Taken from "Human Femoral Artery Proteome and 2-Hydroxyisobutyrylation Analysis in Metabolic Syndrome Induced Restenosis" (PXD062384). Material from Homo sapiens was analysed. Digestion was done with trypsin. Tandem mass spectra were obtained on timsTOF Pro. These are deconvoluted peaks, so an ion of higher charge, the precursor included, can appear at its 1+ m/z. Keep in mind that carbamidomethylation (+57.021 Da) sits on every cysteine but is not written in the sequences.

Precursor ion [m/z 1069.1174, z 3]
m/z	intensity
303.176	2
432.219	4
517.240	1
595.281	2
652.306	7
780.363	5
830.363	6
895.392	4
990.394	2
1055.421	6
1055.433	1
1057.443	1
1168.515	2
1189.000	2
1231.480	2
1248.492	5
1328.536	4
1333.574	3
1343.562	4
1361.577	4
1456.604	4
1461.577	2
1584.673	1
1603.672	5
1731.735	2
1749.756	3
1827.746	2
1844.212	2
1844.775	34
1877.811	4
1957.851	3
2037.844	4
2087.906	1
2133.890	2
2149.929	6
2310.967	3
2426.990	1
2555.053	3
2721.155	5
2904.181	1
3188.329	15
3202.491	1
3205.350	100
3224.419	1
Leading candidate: no peptide assigned